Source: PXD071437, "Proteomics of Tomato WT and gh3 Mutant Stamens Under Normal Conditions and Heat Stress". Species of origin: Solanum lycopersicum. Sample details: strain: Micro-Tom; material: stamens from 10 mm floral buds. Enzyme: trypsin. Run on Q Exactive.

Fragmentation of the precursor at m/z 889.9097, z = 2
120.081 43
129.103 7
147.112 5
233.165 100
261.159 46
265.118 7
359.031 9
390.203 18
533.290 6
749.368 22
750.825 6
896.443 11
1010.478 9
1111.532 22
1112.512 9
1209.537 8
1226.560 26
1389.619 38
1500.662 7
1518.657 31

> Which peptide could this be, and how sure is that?
FIEYDTNFSEEEKK
How sure: high

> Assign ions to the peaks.
120.081  immonium F
129.103  y1-H2O
147.112  y1
233.165  a2
261.159  b2
390.203  b3
533.290  y4
749.368  y6
750.825  y12-H2O^2+
896.443  y7
1010.478  y8
1111.532  y9
1209.537  y10-NH3
1226.560  y10
1389.619  y11
1500.662  y12-H2O
1518.657  y12

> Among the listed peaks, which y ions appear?
y1, y4, y6, y7, y8, y9, y10, y11 and y12.

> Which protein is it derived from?
peptidylprolyl isomerase (A0A3Q7H1L0), residues 451 to 464.

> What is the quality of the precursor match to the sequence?
The theoretical m/z is 889.9096, which gives an error of +0.1 ppm.